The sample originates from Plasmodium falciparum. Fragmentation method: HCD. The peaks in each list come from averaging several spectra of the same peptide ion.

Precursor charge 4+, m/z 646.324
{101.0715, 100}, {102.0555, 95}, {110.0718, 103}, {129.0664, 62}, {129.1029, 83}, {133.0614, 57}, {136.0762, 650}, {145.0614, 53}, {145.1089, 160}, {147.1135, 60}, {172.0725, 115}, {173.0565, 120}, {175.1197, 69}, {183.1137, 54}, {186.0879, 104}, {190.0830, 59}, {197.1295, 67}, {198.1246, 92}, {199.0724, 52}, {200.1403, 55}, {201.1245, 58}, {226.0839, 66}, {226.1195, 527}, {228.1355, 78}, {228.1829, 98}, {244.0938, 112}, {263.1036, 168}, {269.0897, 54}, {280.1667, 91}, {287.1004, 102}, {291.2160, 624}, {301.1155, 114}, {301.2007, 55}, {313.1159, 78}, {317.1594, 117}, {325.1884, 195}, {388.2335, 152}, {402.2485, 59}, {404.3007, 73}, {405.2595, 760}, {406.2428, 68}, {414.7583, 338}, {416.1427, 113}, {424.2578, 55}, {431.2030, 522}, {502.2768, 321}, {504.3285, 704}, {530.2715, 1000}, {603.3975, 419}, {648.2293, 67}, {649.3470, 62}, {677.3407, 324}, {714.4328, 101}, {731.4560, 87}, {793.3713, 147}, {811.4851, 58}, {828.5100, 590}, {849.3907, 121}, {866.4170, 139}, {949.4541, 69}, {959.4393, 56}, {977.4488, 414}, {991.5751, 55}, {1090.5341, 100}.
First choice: (itraq4)-GDNVFDGQINGNESYPQVVNK(itraq4)
Certainty: firm
Mods: an iTRAQ 4-plex tag on the N-terminus and an iTRAQ 4-plex tag on K21
Formula: C106[13C]6H172N30[15N]2O38
Calculated mass: 2581.2652 Da
Backbone bonds with an ion: 14 of 20
Residues whose order the peaks leave open: G1-D2, D6-G7, N10-S14
What each peak is:
mz,ion
101.0715,imm Q
102.0555,imm E
136.0762,imm Y
145.0614,DG-CO internal
145.1089,cleaved tag
172.0725,NG internal
173.0565,DG internal
186.0879,GQ internal
198.1246,PQ-CO internal
200.1403,IN-CO internal
226.0839,NE-H2O internal
226.1195,PQ internal
228.1355,IN internal
244.0938,NE internal
263.1036,FD internal
291.2160,y1
301.1155,DGQ internal
317.1594,b2
325.1884,PQV internal
388.2335,y2-NH3
405.2595,y2
406.2428,y6-NH3++
414.7583,y6++
424.2578,PQVV internal
431.2030,b3
502.2768,a4
504.3285,y3
530.2715,b4
603.3975,y4
649.3470,a5
677.3407,b5
714.4328,y5-NH3
731.4560,y5
811.4851,y6-NH3
828.5100,y6
849.3907,b7
949.4541,a8
959.4393,b8-H2O
977.4488,b8
991.5751,y7
1090.5341,b9